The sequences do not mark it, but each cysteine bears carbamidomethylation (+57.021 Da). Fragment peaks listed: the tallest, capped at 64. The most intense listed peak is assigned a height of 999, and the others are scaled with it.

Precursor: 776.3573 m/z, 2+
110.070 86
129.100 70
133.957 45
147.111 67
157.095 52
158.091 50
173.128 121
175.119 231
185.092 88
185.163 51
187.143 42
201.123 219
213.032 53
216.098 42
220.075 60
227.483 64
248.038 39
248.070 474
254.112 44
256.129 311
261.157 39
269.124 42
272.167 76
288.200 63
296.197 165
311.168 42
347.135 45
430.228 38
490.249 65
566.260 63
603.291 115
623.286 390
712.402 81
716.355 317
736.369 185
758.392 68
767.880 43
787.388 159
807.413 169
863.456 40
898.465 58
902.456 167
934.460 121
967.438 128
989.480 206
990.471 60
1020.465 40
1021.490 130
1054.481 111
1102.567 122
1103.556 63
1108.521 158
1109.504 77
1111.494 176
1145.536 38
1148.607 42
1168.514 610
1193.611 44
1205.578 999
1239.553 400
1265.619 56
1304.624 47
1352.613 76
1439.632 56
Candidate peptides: {"SCVPSSFAPEESVR": "99%"}
Precursor mass error: -2.2 ppm; Backbone bonds with an ion: 8 of 13; Observed mass: 1550.700 Da
Fragment ions: 1205.58 [y11], 248.07 [b2], 716.36 [y6], 175.12 [y1], 787.39 [y7], 1108.52 [y10], 1021.49 [y9], 934.46 [y8], 603.29 [y11^2], 220.08 [a2], 158.09 [y1-17], 1304.62 [y12], 347.14 [b3]

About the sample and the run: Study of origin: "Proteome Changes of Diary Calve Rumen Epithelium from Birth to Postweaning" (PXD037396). Organism of origin: Bos taurus. Conditions of this sample: strain: Holstein; material: rumen epithelium. Protein cleavage by trypsin. Mass spectrometer: Q Exactive HF. Fragmentation method: HCD.